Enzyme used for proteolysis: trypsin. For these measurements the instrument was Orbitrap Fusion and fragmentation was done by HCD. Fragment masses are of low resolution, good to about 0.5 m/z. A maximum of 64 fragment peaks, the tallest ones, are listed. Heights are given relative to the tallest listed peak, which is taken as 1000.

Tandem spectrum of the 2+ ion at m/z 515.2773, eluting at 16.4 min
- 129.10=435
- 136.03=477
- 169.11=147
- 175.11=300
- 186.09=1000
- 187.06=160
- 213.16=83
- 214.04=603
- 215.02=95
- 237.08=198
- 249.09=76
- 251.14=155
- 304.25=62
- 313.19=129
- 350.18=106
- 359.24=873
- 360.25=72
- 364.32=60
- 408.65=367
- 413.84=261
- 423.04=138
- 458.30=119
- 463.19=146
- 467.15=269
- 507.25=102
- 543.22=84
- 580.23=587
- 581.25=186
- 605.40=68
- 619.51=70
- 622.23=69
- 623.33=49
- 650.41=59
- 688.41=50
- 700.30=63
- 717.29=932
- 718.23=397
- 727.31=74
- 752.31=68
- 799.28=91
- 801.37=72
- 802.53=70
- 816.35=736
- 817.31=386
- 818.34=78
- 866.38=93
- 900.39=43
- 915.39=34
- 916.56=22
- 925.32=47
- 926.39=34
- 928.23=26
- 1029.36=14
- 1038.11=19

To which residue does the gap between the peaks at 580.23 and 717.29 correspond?
The gap is 137.06, which matches histidine (H), residue mass 137.06.

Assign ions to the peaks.
175.11 y1
304.25 y2
467.15 y3
580.23 y4
717.29 y5
359.24 y5²⁺
816.35 y6
408.65 y6²⁺
915.39 y7
458.30 y7²⁺
214.04 b2
313.19 b3
700.30 y5-NH3
350.18 y5-H2O²⁺
799.28 y6-NH3
186.09 a2
507.25 precursor-NH3²⁺
136.03 Imm-Y
581.25 y4 13C
718.23 y5 13C
817.31 y6 13C
916.56 y7 13C

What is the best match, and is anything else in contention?
NVVHLYER
Confidence: 0.99

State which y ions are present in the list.
y1, y2, y3, y4, y5, y6 and y7.

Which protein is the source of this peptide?
Pyruvate carboxylase (LOC108715122, A0A1L8GCZ4), residues 256 to 263; it is shared, with other genes numbering 1.

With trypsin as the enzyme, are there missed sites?
Missed cleavages: none.